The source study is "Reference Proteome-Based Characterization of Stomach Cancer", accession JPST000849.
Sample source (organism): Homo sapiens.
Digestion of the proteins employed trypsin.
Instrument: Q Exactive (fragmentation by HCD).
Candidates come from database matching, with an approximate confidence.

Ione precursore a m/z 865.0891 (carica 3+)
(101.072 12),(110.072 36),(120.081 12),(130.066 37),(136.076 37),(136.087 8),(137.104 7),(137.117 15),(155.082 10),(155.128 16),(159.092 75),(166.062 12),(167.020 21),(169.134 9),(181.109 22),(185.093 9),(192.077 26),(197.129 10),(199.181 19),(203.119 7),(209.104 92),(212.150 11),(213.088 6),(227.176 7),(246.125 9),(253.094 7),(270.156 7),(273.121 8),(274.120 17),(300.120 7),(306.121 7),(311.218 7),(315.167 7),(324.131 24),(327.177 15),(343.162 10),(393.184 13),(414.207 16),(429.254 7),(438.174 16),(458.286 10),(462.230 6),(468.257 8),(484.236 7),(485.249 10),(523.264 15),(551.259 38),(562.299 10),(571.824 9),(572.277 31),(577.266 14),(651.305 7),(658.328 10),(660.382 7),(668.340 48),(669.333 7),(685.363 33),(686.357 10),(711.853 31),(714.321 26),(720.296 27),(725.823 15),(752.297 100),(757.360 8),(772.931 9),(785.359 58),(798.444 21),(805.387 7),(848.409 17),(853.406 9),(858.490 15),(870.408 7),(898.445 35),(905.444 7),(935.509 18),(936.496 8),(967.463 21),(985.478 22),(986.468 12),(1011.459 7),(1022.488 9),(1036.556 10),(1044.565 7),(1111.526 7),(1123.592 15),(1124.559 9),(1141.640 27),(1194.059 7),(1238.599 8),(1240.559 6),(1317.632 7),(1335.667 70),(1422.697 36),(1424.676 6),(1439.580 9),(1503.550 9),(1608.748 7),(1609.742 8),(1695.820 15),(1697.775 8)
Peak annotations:
b2 209.104
W immonium 159.092
y13 1335.667
b8 785.359
y13++ 668.340
b6 551.259
Y immonium 136.076
H immonium 110.072
y14 1422.697
b9 898.445
y7 685.363
y6 572.277
y14++ 711.853
b7 714.321
b3 324.131
b10 985.478
a2 181.109
b10-H2O 967.463
y8 798.444
int(LL-CO) 199.181
y9 935.509
y16++ 848.409
int(SW) 274.120
b5 438.174
y1 155.128
y4 414.207
y1-H2O 137.117
y3 327.177
y11 1123.592
y16 1695.820
a6 523.264
b8++ 393.184
y11++ 562.299
y5 485.249
int(DGGI) 343.162
y10 1036.556
int(SW-CO) 246.125
int(SP) 185.093
a8 757.360
y9++ 468.257
int(SPD) 300.120
b3-H2O 306.121
y2 270.156
int(HD) 253.094
b10-H2O++ 484.236
int(LL) 227.176
int(PD) 213.088
Top hit: AHDGGIYAISWSPDSTHLLSASGDK(+8.01)
Match confidence: 99%
Elemental formula: C107[13C]6H169N29[15N]2O39
Calculated monoisotopic mass: 2592.2336 Da
Mass error: +4.6 ppm
Explained intensity: 63%
Cleavages seen: 21 of 24
Species: Homo sapiens
Precursor neutral mass: 2592.245 Da
Order not fixed by the main ion series: A1-H2, P13-D14